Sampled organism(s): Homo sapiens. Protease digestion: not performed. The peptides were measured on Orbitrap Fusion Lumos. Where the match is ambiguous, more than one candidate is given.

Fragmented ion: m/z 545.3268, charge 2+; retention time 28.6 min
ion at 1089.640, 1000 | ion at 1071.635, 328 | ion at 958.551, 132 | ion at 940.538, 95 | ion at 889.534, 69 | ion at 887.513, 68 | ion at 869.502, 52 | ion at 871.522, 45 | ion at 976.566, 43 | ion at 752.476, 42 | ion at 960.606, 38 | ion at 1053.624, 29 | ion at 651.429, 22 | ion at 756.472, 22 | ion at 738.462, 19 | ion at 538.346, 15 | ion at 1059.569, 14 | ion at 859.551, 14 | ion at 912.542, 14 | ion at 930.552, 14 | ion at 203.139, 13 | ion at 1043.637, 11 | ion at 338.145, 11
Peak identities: 203.139: y2 +AL | 859.551: y7 | 960.606: y8 +T | 756.472: b6 | 887.513: b7 +M | 958.551: b8 +A | 738.462: b6-H2O | 869.502: b7-H2O | 940.538: b8-H2O | 930.552: a8 | 1089.640: precursor
Possible sequences:
1. ETKRKLMAL, 99%
Mods: none
Formula: C47H88N14O13S
Monoisotopic mass: 1088.6376 Da
Cleavages seen: 5 of 8
Source protein: Microtubule-actin cross-linking factor 1, isoforms 6/7 (MACF1, O94854)
Position in protein: 1816-1824
Measured neutral mass: 1088.639 Da
Order not fixed by the main ion series: K3-L6